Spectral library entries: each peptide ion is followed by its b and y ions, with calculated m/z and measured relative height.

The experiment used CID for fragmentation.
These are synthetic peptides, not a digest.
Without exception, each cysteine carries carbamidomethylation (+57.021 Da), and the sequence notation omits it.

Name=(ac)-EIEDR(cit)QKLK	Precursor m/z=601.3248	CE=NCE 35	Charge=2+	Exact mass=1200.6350
# MZ,I,annotation
260.197,14,y2
285.145,18,b2
337.221,5,y5^2
388.292,11,y3
394.735,10,y6^2
414.187,16,b3
459.256,16,y7^2
471.730,11,b7^2
515.798,100,y8^2
516.350,83,y4
528.272,6,b8^2
529.214,14,b4
673.436,36,y5
686.299,2,b5
788.462,36,y6
814.358,6,b6
917.505,32,y7
942.453,5,b7
1030.589,11,y8
1055.537,29,b8

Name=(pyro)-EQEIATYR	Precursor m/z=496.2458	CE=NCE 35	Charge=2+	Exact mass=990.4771
# MZ,I,annotation
175.119,12,y1
240.098,55,b2
312.179,2,y5^2
338.182,12,y2
369.140,41,b3
376.701,2,y6^2
439.230,2,y3
440.730,29,y7^2
482.225,2,b4
553.262,2,b5
623.351,100,y5
654.309,2,b6
752.394,97,y6
817.373,8,b7

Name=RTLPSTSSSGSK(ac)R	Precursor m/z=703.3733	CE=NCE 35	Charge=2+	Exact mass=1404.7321
# MZ,I,annotation
258.156,17,b2
328.690,15,b6^2
345.224,3,y2
371.240,57,b3
372.206,13,b7^2
375.691,8,y7^2
415.722,6,b8^2
426.215,6,y8^2
432.257,2,y3
459.238,21,b9^2
469.731,3,y9^2
487.749,8,b10^2
489.278,11,y4
518.257,50,y10^2
531.265,21,b11^2
555.325,16,b5
574.799,24,y11^2
576.310,18,y5
616.318,10,b12^2
625.323,5,y12^2
656.373,26,b6
663.342,31,y6
743.405,24,b7
750.374,18,y7
830.437,14,b8
851.422,19,y8
917.469,16,b9
938.454,9,y9
974.490,23,b10
1035.506,80,y10
1061.522,40,b11
1148.591,61,y11
1231.628,58,b12
1249.638,100,y12